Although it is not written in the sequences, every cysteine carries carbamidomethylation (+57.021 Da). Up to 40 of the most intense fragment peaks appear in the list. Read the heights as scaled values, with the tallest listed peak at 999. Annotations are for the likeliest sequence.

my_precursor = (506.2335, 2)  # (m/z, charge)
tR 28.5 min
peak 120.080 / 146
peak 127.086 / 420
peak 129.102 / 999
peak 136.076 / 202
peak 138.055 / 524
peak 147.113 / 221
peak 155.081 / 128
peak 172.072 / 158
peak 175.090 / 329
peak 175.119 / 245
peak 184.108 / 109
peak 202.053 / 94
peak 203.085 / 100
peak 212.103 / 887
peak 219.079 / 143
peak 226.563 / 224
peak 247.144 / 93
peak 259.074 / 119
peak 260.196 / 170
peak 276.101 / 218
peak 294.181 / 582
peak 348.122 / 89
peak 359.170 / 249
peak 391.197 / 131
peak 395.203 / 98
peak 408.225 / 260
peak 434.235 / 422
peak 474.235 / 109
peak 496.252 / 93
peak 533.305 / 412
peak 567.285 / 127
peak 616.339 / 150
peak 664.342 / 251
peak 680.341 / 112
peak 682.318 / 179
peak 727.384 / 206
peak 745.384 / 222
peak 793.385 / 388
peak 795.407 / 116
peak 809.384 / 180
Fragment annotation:
  175.119 y1 +R
  434.235 y4 +STA
  533.305 y5 +V
  664.342 y6 +M
  793.385 y7 +E
  219.079 b2 +AM(ox)
  348.122 b3 +E
  155.081 b2-CH4SO
  474.235 p-CH4SO++
Call: AM(ox)EMVSTAR, probability 0.99
Chemical formula: C39H70N12O15S2 | Explained intensity: 22% | Bond coverage: 5 of 8 | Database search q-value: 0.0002 | Protein match: ATP synthase gamma chain (atpG, H9UB86) | Protein positions: 25-33 | Precursor neutral mass: 1010.452 Da | Stretches of unproven order: A1-M2, S6-A8

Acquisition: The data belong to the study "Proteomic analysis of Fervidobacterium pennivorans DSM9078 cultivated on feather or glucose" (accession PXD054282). Sampled organism(s): Fervidobacterium pennivorans DSM 9078. Sample details: strain: DSM 9078; genome: CP003260. Digest: trypsin. Instrument used: Orbitrap Exploris 480.